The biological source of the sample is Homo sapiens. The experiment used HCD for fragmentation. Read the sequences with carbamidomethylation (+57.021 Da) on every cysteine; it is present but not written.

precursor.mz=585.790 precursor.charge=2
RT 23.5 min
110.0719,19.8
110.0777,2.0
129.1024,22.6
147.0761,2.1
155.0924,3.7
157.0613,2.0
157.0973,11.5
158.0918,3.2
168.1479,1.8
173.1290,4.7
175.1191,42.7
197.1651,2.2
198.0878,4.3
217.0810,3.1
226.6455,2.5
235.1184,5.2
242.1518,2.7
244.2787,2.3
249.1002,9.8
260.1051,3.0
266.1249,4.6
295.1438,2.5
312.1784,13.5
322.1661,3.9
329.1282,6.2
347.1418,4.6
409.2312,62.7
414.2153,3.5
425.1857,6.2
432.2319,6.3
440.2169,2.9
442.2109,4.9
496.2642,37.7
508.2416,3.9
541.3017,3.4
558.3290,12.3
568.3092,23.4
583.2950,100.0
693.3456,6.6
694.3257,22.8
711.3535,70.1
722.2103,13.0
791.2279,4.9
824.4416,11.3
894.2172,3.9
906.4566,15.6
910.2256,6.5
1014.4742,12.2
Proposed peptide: VCSIQSSPHR (confidence 99%)
Modifications: only the fixed ones; Theoretical neutral mass: 1169.5611 Da; Intensity explained: 67%; Backbone bonds with an ion: 8 of 9; Protein match: Diphthine methyltransferase (DPH7, Q9BTV6); Location: 242-251; Organism: Homo sapiens; Neutral mass: 1169.565 Da; Residues whose order the peaks leave open: V1-C2
Annotated peaks:
583.2950 → y5
711.3535 → y6
409.2312 → y3
175.1191 → y1
496.2642 → y4
694.3257 → y6-NH3
110.0719 → imm(H)
312.1784 → y2
824.4416 → y7
693.3456 → y6-H2O
329.1282 → b3-H2O
235.1184 → internal PH
442.2109 → b4-H2O
347.1418 → b3
158.0918 → y1-NH3
260.1051 → b2
242.1518 → internal IQ